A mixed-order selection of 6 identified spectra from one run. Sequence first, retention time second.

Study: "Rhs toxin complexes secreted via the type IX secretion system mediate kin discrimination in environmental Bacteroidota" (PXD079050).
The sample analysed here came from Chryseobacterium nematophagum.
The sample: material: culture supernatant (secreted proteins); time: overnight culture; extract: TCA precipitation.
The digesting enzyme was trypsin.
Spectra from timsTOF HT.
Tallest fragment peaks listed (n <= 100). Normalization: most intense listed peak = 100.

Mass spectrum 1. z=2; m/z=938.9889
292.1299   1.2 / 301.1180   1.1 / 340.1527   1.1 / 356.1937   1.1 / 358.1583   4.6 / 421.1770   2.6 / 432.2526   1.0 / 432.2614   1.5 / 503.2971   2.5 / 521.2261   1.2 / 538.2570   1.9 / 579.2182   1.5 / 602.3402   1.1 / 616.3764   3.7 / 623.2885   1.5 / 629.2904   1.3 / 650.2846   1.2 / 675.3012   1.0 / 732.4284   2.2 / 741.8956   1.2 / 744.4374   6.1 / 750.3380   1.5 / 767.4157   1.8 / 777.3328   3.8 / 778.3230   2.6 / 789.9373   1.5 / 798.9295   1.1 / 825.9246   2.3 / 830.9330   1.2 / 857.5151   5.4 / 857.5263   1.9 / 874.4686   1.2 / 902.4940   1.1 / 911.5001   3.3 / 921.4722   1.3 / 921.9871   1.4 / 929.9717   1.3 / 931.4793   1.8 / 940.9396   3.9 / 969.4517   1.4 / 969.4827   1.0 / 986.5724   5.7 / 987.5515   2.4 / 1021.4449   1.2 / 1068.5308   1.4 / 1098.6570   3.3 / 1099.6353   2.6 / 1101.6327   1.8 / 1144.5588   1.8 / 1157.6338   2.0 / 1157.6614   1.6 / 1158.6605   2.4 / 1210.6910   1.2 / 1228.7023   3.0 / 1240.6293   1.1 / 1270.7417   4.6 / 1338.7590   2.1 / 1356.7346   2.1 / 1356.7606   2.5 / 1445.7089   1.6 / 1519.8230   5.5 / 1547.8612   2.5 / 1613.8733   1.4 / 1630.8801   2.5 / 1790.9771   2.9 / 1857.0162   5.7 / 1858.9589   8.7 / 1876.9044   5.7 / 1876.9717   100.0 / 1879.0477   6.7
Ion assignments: y3 at 432.2526 | y4 at 503.2971 | y5 at 616.3764 | y6 at 744.4374 | y7 at 857.5151 | y8 at 986.5724 | y9 at 1099.6353 | y10 at 1228.7023 | y11 at 1356.7606 | y12 at 1519.8230 | y14^2 at 874.4686 | b3 at 358.1583 | b4 at 521.2261 | b6 at 778.3230 | b12 at 1445.7089 | y10-H2O at 1210.6910 | y11-H2O at 1338.7590 | b3-H2O at 340.1527 | precursor-H2O^2 at 929.9717 | precursor at 1876.9717
Putative peptide: EVEYQELEIQLAEKR (prob. 99%)
Recorded at 40.6 min

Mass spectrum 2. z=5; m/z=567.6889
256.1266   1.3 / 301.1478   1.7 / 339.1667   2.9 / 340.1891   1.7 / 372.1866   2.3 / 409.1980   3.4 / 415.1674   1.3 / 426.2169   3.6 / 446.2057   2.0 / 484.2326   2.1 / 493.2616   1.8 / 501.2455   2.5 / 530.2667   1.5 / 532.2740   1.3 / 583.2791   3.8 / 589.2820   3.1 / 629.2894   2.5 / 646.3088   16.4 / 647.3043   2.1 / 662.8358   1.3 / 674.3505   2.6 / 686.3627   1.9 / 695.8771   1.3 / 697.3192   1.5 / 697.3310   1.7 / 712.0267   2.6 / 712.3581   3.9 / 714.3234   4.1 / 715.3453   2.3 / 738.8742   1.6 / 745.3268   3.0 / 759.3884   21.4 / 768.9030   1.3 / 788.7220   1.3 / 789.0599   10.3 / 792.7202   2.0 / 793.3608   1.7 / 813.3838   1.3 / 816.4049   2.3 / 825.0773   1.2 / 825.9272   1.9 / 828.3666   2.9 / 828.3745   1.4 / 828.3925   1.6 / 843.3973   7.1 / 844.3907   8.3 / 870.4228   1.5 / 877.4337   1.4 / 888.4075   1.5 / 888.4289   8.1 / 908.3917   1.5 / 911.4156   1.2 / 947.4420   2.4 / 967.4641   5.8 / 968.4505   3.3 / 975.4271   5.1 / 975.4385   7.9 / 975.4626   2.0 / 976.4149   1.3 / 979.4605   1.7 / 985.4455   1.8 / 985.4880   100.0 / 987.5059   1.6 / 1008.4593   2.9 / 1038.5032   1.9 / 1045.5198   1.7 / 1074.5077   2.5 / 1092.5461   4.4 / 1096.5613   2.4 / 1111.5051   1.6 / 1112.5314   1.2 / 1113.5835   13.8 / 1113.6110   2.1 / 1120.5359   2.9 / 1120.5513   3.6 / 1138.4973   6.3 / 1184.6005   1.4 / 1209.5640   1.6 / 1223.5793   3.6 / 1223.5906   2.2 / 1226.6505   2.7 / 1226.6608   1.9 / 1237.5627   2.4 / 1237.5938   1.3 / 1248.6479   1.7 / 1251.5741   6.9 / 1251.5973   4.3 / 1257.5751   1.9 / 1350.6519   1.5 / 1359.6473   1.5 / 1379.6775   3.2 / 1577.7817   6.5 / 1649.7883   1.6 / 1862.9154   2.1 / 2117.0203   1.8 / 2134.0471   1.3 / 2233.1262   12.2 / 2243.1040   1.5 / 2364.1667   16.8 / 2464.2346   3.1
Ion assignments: y3 at 426.2169 | y4 at 589.2820 | y5 at 646.3088 | y6 at 759.3884 | y7 at 888.4289 | y8 at 985.4880 | y9 at 1113.5835 | y10 at 1226.6608 | y12^2 at 768.9030 | y14^2 at 825.9272 | y16 at 1862.9154 | y18 at 2134.0471 | y18^3 at 712.0267 | y19 at 2233.1262 | y20 at 2364.1667 | y20^3 at 788.7220 | b4 at 372.1866 | b8 at 816.4049 | b19^2 at 1038.5032 | y3-NH3 at 409.1980 | y5-NH3 at 629.2894 | y7-H2O at 870.4228 | y8-H2O at 967.4641 | y8-NH3 at 968.4505 | y8-H2O^2 at 484.2326 | y9-NH3 at 1096.5613 | y11-H2O^2 at 686.3627 | y18-NH3 at 2117.0203 | y21-NH3^2 at 1223.5906 | y24-NH3^2 at 1359.6473 | b12-H2O at 1223.5793 | int(PEI) at 340.1891 | int(PEIGYH) at 697.3310 | y18^3 iso1 at 712.3581
Putative peptide: VASNVMVDRPDGGFYLKPEIGYHNR (prob. 99%)
Recorded at 37.3 min

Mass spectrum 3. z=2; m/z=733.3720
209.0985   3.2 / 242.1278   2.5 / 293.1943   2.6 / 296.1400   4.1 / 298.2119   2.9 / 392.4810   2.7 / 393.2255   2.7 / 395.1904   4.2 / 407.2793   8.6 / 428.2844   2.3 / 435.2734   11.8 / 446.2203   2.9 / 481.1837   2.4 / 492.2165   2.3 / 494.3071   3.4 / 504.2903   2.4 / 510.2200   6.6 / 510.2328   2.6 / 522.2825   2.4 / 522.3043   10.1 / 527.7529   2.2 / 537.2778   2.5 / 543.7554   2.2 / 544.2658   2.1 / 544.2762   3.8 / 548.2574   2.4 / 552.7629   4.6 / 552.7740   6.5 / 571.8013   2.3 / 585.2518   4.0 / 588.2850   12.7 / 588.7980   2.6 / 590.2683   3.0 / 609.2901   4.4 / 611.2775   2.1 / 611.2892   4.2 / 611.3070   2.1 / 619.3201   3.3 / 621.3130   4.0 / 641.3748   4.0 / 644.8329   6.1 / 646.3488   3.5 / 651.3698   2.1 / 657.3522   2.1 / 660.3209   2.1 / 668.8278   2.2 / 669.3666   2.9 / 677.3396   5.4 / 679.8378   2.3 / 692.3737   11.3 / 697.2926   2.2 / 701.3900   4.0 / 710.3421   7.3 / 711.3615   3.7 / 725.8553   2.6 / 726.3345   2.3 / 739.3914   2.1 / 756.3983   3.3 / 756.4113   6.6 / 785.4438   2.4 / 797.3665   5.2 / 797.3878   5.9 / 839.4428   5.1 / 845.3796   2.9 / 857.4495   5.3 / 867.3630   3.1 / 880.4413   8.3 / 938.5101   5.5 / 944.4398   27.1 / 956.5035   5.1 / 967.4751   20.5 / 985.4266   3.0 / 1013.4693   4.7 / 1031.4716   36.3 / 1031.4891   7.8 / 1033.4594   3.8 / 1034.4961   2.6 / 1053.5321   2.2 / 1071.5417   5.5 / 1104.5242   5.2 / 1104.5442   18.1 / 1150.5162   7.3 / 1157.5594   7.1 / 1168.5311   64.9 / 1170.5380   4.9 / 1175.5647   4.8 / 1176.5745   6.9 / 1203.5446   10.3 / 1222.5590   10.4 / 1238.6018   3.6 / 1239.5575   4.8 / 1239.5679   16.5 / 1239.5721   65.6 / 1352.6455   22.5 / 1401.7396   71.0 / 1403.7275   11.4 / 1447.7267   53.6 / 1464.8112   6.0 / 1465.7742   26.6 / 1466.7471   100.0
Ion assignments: y3 at 395.1904 | y4 at 510.2200 | y5 at 609.2901 | y6 at 710.3421 | y7 at 797.3665 | y8 at 944.4398 | y9 at 1031.4716 | y10 at 1168.5311 | y11 at 1239.5679 | y12 at 1352.6455 | b3 at 298.2119 | b4 at 435.2734 | b5 at 522.3043 | b6 at 669.3666 | b7 at 756.3983 | b8 at 857.4495 | b9 at 956.5035 | b10 at 1071.5417 | b12^2 at 660.3209 | y4-CH4SO at 446.2203 | y4-H2O at 492.2165 | y8-CH4SO at 880.4413 | y9-CH4SO at 967.4751 | y9-H2O at 1013.4693 | y10-CH4SO at 1104.5242 | y10-H2O at 1150.5162 | y11-CH4SO at 1175.5647 | y11-NH3 at 1222.5590 | y11-H2O^2 at 611.2775 | b5-H2O at 504.2903 | b6-H2O at 651.3698 | b8-H2O at 839.4428 | b9-H2O at 938.5101 | b10-H2O at 1053.5321 | a5 at 494.3071 | a6 at 641.3748
Putative peptide: IIAHSFSTVDM(ox)TK (prob. 99%)
Recorded at 25.7 min

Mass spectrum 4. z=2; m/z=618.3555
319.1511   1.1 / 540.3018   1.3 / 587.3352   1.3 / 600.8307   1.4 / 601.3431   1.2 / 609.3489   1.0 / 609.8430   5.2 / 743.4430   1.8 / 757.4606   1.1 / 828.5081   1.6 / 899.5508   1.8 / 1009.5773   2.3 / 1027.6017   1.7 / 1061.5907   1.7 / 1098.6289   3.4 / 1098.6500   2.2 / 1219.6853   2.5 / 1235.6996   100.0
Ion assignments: y6 at 757.4606 | y7 at 828.5081 | y8 at 899.5508 | y9 at 1027.6017 | y10 at 1098.6289 | b10 at 1061.5907 | y9-H2O at 1009.5773 | b3-H2O at 319.1511 | precursor-H2O^2 at 609.3489 | precursor-NH3^2 at 609.8430 | precursor at 1235.6996
Putative peptide: HAQAAELAIRR (prob. 99%)
Recorded at 20.2 min

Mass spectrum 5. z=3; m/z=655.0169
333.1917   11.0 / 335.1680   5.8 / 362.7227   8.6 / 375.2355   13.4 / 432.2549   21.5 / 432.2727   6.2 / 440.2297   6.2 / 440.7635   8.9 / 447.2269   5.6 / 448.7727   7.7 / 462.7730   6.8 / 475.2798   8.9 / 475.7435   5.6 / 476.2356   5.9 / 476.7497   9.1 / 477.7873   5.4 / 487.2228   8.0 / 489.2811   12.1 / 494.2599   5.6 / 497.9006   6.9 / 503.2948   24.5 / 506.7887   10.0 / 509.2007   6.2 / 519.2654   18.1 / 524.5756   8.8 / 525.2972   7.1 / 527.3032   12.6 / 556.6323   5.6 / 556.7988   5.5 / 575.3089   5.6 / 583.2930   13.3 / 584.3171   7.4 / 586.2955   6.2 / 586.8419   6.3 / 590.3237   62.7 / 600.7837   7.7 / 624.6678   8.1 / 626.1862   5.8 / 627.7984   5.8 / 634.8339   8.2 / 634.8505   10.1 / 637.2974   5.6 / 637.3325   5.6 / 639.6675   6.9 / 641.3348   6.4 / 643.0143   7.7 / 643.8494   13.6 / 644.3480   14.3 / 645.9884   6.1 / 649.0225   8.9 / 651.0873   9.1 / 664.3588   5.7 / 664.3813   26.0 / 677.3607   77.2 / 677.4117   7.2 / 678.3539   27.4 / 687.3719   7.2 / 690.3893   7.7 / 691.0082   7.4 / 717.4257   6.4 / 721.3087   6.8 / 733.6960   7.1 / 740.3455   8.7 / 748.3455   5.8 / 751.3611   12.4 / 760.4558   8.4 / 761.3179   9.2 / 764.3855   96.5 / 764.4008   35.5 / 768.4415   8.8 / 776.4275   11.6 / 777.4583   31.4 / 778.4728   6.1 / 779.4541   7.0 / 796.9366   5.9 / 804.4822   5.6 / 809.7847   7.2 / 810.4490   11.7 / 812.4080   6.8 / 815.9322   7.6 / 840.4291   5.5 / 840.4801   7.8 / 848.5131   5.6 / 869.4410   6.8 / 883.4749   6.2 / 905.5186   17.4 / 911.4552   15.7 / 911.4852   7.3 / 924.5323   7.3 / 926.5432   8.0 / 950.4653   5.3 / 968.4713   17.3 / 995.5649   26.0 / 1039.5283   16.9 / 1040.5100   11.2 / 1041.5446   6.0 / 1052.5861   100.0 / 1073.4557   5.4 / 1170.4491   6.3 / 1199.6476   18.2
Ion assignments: y3 at 333.1917 | y4 at 432.2549 | y5 at 503.2948 | y6 at 590.3237 | y7 at 677.3607 | y8 at 764.3855 | y9 at 911.4552 | y10 at 968.4713 | y11 at 1039.5283 | b7 at 664.3813 | b8 at 777.4583 | b9 at 924.5323 | b9^2 at 462.7730 | b10 at 995.5649 | b11 at 1052.5861 | b12 at 1199.6476 | b13^2 at 643.8494 | b14^2 at 687.3719 | b17^2 at 815.9322 | y9-H2O^2 at 447.2269 | y10-H2O at 950.4653 | y10-H2O^2 at 475.7435 | y10-NH3^2 at 476.2356 | y13-H2O^2 at 641.3348 | b10-H2O^2 at 489.2811 | b13-H2O^2 at 634.8505 | b14-H2O^2 at 678.3539 | precursor-H2O^3 at 649.0225 | b13^2 iso1 at 644.3480
Putative peptide: LGAVHSVIFAGFSSSAVASR (prob. 99%)
Recorded at 61.4 min

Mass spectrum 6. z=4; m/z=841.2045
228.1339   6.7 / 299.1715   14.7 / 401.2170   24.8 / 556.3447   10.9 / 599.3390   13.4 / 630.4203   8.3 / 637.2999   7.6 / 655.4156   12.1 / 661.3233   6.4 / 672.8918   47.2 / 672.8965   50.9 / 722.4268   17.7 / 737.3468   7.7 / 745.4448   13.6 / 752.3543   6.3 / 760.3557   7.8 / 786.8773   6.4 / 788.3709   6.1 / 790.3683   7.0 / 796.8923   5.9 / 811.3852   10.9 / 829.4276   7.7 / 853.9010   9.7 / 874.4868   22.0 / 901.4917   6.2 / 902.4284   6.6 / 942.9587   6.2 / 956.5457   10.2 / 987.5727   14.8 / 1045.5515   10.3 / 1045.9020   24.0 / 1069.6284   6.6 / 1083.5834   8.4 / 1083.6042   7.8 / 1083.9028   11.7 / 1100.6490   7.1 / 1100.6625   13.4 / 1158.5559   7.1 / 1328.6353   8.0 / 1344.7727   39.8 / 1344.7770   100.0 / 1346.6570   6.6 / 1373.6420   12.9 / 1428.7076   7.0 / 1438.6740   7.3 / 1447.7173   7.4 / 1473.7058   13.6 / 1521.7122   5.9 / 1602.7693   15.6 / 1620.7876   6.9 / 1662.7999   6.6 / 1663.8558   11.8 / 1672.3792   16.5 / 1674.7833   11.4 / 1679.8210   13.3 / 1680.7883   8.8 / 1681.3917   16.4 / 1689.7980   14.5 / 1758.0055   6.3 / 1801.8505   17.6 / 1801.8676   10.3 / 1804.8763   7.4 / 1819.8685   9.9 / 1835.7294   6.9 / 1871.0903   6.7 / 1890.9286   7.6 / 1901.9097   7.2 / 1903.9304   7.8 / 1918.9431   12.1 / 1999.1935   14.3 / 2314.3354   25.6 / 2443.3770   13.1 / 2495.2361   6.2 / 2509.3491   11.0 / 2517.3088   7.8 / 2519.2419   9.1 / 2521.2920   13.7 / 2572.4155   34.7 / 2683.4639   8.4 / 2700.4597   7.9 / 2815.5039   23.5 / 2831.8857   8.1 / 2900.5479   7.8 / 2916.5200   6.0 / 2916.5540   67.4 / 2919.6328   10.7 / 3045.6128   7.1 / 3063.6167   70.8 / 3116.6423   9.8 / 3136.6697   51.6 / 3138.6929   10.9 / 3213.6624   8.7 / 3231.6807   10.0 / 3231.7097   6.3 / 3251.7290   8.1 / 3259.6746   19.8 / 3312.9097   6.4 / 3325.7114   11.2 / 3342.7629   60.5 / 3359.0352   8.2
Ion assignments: y5 at 630.4203 | y6 at 745.4448 | y7 at 874.4868 | y8 at 987.5727 | y9 at 1100.6625 | y11 at 1344.7770 | y11^2 at 672.8918 | y12^2 at 722.4268 | y15 at 1758.0055 | y16 at 1871.0903 | y17 at 1999.1935 | y20 at 2314.3354 | y21 at 2443.3770 | y22 at 2572.4155 | y24 at 2815.5039 | y25 at 2916.5540 | y26 at 3063.6167 | y27^3 at 1045.5515 | y28^3 at 1083.5834 | b2 at 228.1339 | b3 at 299.1715 | b6 at 661.3233 | b7 at 790.3683 | b16 at 1819.8685 | b17 at 1918.9431 | y23-H2O at 2683.4639 | y26-H2O at 3045.6128 | y27-H2O at 3116.6423 | y28-NH3 at 3231.6807 | b13-H2O^2 at 737.3468 | b16-H2O at 1801.8676 | b17-NH3 at 1901.9097 | precursor^2 at 1681.3917
Putative peptide: INAFTNEEESEVKLTNVVPFLLEDKLIEK (prob. 99%)
Recorded at 68.4 min